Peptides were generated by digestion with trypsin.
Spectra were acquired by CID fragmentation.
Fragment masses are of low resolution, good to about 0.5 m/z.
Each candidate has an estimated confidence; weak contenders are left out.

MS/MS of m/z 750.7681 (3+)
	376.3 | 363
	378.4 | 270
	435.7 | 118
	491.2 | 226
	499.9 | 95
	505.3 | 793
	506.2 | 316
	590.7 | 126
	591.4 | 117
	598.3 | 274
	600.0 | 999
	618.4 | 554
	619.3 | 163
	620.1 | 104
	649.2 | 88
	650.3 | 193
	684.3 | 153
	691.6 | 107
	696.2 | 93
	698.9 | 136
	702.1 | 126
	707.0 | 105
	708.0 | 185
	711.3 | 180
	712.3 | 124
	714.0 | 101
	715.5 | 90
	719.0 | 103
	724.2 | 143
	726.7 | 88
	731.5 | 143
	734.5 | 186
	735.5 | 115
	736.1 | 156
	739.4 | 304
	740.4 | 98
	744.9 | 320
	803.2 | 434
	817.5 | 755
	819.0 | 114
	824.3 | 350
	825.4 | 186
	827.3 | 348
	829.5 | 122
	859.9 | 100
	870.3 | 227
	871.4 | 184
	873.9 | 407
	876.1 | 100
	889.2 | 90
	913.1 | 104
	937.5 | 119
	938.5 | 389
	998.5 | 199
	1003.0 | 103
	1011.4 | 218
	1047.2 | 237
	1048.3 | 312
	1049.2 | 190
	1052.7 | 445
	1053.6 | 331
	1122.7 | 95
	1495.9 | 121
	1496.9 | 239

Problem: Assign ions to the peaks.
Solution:
600.0  y8 2+
505.3  y2
618.4  y3
1052.7  b8
873.9  b14 2+
938.5  b15 2+
376.3  y1
824.3  b6
827.3  y12 2+
1053.6  b8 13C
744.9  p-H2O 3+
506.2  y2 13C
739.4  b12-H2O 2+
598.3  b4
870.3  y5
998.5  y6
825.4  b6 13C
711.3  b5
619.3  y3 13C
937.5  b7
435.7  y5 2+
913.1  y14 2+
714.0  y10 2+
499.9  y6 2+

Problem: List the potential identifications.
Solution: (tmt)-PVGDLLIDSLQDHIEK(tmt) 90%

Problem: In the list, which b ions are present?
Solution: b4, b5, b6, b7, b8, b14 and b15.

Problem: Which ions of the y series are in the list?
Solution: y1, y2, y3, y5, y6, y8, y10, y12 and y14.

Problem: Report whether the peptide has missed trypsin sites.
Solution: None were missed.